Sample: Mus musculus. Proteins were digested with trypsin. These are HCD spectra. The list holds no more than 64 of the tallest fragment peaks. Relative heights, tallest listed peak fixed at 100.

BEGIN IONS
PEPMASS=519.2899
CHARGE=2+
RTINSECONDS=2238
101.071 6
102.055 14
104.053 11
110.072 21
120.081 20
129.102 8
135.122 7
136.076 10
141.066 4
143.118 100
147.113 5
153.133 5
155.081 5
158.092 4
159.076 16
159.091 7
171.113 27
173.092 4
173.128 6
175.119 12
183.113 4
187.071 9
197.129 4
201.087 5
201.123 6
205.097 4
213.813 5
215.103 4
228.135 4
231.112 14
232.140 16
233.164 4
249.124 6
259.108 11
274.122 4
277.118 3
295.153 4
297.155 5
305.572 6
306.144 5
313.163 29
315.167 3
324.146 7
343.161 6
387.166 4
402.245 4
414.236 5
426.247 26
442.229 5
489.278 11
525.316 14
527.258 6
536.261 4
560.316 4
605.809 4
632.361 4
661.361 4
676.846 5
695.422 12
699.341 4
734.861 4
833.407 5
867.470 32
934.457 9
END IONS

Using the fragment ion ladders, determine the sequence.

The neutral mass is 1036.565 Da for the 2+ precursor at m/z 519.2899.

y series (read from the C-terminus; start 19.018, water plus a proton):
y1 153.133: +134.115 = K(+6.02)
y2 313.163: +160.030 = C(+57.02)
y3 426.247: +113.084 = L/I
y4 525.316: +99.069 = V
y6 695.422: +170.106 = a gap (could be A + V, or G + L/I, in either order)
y8 867.470: +172.048 = a gap (could be D + G, in either order)
Gap between the last y ion and the whole peptide (MH+): 170.10 = a gap (could be A + V, or G + L/I, in either order)

b ladder, read from the N-terminal end, beginning with a proton (1.007):
b2 171.113: +170.106 = a gap (could be A + V, or G + L/I, in either order)
b3 228.135: +57.022 = G
b4 343.161: +115.026 = D

That gives <gap 170.106>GD<gap 170.106>VLC[+57.0215]K[+6.0201]; these steps do not settle the rest. L stands for leucine or isoleucine, which have the same mass.

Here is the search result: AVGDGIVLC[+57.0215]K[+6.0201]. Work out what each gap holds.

Gap 170.106 -> AV (170.106)
Gap 170.106 -> GI (170.106)
Its calculated mass is 1036.568 Da, and the precursor gives 1036.565.

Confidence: very high, 99%
Annotated peaks: a2 (143.118); y8 (867.470); y2 (313.163); b2 (171.113); y3 (426.247); y4 (525.316); y6 (695.422); y1-H2O (135.122); b4 (343.161); y1 (153.133); b3 (228.135); LC[+57.0215] internal (274.122); y2-H2O (295.153); a4 (315.167)